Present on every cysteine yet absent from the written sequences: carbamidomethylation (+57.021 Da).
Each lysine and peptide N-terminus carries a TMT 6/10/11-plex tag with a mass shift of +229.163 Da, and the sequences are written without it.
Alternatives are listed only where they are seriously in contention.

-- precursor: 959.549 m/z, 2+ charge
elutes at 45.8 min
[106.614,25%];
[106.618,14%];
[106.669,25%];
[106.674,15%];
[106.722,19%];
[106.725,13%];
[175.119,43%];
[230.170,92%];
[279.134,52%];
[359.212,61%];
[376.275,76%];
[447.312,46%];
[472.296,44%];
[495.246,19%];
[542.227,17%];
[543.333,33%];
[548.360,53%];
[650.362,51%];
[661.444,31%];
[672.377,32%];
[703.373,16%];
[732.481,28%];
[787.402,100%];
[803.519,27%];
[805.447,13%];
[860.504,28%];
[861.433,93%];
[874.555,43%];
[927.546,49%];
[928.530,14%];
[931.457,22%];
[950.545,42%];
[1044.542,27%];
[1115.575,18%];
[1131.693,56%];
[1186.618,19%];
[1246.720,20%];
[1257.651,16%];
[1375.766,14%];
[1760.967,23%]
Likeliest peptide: ELAEN(deam)GSIAAALTAK
How sure: secure
Modified residues: deamidation on N5
Formula: C78[13C]8H146N18[15N]2O28
Explained intensity: 63%
Labelled peaks:
m/z 787.402: b5
m/z 230.170: intact tag
m/z 376.275: y1
m/z 359.212: b1
m/z 1131.693: y10
m/z 548.360: y3
m/z 447.312: y2
m/z 472.296: b2
m/z 874.555: y7
m/z 950.545: prec-H2O^2
m/z 543.333: b3
m/z 672.377: b4
m/z 661.444: y4
m/z 732.481: y5
m/z 1044.542: b8
m/z 803.519: y6
m/z 931.457: b7
m/z 1246.720: y11
m/z 1186.618: b10
m/z 1115.575: b9
m/z 1257.651: b11
m/z 1375.766: y12

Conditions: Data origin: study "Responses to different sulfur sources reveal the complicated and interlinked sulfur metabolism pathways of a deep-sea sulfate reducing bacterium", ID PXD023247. The biological source of the sample is Oceanidesulfovibrio marinus. Peptides were generated by digestion with trypsin. The measurements used Q Exactive Plus as the mass spectrometer and HCD for fragmentation.